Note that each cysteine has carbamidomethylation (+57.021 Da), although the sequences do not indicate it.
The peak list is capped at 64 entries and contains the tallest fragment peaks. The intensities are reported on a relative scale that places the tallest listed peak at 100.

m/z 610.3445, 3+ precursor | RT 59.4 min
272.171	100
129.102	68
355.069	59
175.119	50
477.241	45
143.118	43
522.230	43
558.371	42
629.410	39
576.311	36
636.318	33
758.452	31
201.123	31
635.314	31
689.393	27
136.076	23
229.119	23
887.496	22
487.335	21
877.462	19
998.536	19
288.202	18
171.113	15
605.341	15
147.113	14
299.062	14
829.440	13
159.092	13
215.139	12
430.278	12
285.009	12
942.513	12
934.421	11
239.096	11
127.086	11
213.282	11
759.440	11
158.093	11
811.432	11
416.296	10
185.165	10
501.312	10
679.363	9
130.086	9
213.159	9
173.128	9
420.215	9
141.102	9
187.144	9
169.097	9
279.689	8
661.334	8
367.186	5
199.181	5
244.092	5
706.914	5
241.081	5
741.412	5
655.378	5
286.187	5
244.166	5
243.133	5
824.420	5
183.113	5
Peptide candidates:
- GLQDKLSSLEEAAALRK 0.99
Modifications: none
Formula: C78H137N23O27
Theoretical neutral mass: 1828.0054 Da
Explained intensity: 30%
Bond coverage: 10 of 16
Order taken from the database: G1-L2, Q3-L6, L15-R16
Interpreted peaks: y1-H2O+ 129.102; y1-NH3+ 130.086; a2+ 143.118; y1+ 147.113; b2+ 171.113; y5++ 279.689; y2-NH3+ 286.187; y3+ 416.296; y4+ 487.335; y5+ 558.371; y6+ 629.410; b6+ 655.378; y7+ 758.452; b8-H2O+ 811.432; b8+ 829.440; y8+ 887.496

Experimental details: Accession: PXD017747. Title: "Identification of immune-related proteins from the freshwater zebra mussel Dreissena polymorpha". Species: Dreissena polymorpha. Enzymatic digestion was performed using trypsin. For these measurements the instrument was Q Exactive HF.